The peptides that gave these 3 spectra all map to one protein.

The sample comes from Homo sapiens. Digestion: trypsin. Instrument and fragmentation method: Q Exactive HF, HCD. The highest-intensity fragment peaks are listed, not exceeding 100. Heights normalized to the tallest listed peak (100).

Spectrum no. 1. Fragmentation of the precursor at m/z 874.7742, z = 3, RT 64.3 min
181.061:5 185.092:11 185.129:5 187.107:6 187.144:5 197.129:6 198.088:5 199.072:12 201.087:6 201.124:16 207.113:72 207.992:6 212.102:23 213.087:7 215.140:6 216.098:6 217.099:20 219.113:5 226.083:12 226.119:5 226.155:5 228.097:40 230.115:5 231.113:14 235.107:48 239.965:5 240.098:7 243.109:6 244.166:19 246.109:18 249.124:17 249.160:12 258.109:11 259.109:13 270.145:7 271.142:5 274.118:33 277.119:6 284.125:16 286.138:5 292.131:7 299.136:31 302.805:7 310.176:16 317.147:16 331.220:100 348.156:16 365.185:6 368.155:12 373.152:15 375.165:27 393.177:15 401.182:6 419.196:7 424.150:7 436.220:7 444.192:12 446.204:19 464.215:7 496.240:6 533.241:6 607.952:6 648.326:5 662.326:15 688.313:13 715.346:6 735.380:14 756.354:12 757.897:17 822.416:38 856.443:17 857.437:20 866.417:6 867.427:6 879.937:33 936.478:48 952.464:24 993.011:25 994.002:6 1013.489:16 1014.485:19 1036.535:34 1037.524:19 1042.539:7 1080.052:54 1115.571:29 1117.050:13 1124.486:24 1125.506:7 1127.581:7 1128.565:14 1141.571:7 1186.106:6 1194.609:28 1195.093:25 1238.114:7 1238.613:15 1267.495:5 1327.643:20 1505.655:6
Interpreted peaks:
- 331.220: y2+ +RR
- 757.897: y14++
- 822.416: y15++ +E
- 879.937: y16++ +D
- 936.478: y17++ +I
- 993.011: y18++ +I
- 1036.535: y19++ +S
- 1080.052: y20++ +S
- 1115.571: y21++ +A
- 1194.609: y23++ +GT
- 1238.114: y24++ +S
- 235.107: b2+ +FS
- 292.131: b3+ +G
- 393.177: b4+ +T
- 464.215: b5+ +A
- 1042.539: y9-NH3+
- 217.099: b2-H2O+
- 274.118: b3-H2O+
- 375.165: b4-H2O+
- 446.204: b5-H2O+
- 533.241: b6-H2O+
- 207.113: a2+
- 365.185: a4+
- 436.220: a5+
- 201.124: int. SI
- 212.102: int. GTA-H2O
- 228.097: int. SGT-H2O
- 230.115: int. GTA
- 246.109: int. SGT
- 286.138: int. GEV
- 317.147: int. SGTA
- 1238.613: y24++ 13C
Candidate peptides:
* FSGTASSIIDEGLGEVGTVNEIDRR [confident, 99%]

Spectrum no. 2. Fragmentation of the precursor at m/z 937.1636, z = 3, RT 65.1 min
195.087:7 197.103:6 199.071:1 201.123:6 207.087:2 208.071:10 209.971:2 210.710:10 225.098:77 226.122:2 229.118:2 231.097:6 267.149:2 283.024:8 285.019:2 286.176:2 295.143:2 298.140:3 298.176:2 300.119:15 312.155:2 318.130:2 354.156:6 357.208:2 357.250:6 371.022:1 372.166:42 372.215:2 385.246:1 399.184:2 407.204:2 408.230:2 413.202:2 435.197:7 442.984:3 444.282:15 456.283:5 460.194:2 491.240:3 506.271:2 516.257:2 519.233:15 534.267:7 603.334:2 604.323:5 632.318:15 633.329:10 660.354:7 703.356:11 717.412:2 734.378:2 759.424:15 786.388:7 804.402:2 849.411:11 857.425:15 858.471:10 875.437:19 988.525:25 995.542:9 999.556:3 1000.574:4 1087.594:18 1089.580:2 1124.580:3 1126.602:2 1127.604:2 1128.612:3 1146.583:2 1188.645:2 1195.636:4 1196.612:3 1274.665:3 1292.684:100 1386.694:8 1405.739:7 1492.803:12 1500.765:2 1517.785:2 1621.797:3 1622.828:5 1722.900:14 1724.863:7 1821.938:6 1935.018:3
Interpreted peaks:
- 357.250: y3+ +PIK
- 444.282: y4+ +S
- 660.354: y6+ +TD
- 759.424: y7+ +V
- 995.542: y9+ +HV
- 1124.580: y10+ +E
- 1195.636: y11+ +A
- 1292.684: y12+ +P
- 1492.803: y14+ +SI
- 1722.900: y16+ +TE
- 1821.938: y17+ +V
- 1935.018: y18+ +L
- 1089.580: y21++ +ATA
- 225.098: b2+ +SH
- 372.166: b3+ +F
- 519.233: b4+ +F
- 632.318: b5+ +L
- 703.356: b6+ +A
- 804.402: b7+ +T
- 875.437: b8+ +A
- 988.525: b9+ +L
- 1087.594: b10+ +V
- 1188.645: b11+ +T
- 1517.785: b14+ +ESI
- 1274.665: y12-H2O+
- 207.087: b2-H2O+
- 354.156: b3-H2O+
- 786.388: b7-H2O+
- 857.425: b8-H2O+
- 1386.694: b13-H2O+
- 197.103: a2+
- 491.240: a4+
- 604.323: a5+
- 201.123: int. VT
- 231.097: int. TE
- 267.149: int. FF-CO
- 286.176: int. LAT
- 295.143: int. FF
- 298.140: int. PAE
- 298.176: int. SIP
- 300.119: int. DSP
- 318.130: int. TES
- 385.246: int. TALV
- 408.230: int. FFL
- 413.202: int. DSPI
- 435.197: int. PAEH
- 534.267: int. PAEHV
Candidate peptides:
* SHFFLATALVTESIPAEHVVTDSPIK [confident, 99%]

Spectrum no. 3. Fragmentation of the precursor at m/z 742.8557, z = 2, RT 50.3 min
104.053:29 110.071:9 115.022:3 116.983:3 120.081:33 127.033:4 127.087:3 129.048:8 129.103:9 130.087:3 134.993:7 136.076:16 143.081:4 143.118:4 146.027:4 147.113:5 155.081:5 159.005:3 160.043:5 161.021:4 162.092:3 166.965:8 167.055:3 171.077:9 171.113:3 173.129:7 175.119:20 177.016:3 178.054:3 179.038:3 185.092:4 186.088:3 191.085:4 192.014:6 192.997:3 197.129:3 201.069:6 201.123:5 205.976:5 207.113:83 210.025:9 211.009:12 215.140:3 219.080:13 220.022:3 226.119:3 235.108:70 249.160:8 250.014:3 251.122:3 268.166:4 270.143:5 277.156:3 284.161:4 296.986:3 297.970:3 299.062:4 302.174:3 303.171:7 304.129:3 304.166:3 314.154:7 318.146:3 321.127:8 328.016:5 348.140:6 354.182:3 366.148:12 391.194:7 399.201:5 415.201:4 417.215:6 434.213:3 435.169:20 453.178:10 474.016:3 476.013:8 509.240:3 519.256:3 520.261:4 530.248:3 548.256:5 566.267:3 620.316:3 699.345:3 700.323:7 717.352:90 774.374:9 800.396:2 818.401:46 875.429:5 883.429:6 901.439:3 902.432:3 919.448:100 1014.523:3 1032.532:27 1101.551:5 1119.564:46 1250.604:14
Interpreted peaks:
- 175.119: y1+ +R
- 391.194: y3+ +SE
- 519.256: y4+ +Q
- 717.352: y6+ +PT
- 818.401: y7+ +T
- 919.448: y8+ +T
- 1032.532: y9+ +L
- 1119.564: y10+ +S
- 1250.604: y11+ +M
- 699.345: y12++ +F
- 235.108: b2+ +SF
- 366.148: b3+ +M
- 453.178: b4+ +S
- 566.267: b5+ +L
- 700.323: y6-NH3+
- 800.396: y7-H2O+
- 901.439: y8-H2O+
- 1014.523: y9-H2O+
- 1101.551: y10-H2O+
- 348.140: b3-H2O+
- 435.169: b4-H2O+
- 548.256: b5-H2O+
- 207.113: a2+
- 173.129: int. SL-CO
- 191.085: int. MS-CO
- 197.129: int. LT-H2O
- 201.069: int. MS-H2O
- 201.123: int. SL
- 215.140: int. LT
- 219.080: int. MS
- 284.161: int. SLT-H2O
- 302.174: int. SLT
- 104.053: imm(M)
- 120.081: imm(F)
Candidate peptides:
* SFMSLTTPTQSER [confident, 99%]

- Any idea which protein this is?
  Versican core protein (VCAN, P13611).